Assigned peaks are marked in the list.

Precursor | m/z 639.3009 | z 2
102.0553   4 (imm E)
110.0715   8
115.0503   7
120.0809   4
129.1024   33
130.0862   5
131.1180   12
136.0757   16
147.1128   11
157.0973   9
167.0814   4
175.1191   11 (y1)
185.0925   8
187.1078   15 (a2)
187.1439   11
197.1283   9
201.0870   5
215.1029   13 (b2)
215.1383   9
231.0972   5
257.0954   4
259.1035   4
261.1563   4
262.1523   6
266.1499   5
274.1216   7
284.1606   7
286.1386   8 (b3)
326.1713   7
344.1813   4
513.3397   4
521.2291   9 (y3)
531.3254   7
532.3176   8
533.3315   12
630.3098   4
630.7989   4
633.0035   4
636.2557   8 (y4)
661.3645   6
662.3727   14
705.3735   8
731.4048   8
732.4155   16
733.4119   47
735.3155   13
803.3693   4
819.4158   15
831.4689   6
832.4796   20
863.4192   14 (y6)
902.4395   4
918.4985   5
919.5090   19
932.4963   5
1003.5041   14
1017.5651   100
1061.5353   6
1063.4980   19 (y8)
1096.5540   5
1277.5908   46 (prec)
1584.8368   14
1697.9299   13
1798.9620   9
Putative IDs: {"DVAEKVDWC(+57.02)R": 0.99}
Monoisotopic mass: 1276.5870 Da | Precursor error: +0.2 ppm | Bond coverage: 6 of 9 | Neutral mass: 1276.587 Da

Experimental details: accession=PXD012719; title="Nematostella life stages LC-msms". Taxon: Nematostella vectensis. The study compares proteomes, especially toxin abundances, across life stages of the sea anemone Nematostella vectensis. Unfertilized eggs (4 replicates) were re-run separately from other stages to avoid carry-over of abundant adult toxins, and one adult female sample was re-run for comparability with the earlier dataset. The enzyme used for digestion was trypsin. The data come from Q Exactive. The software merged each recognised isotope cluster into one peak at charge 1.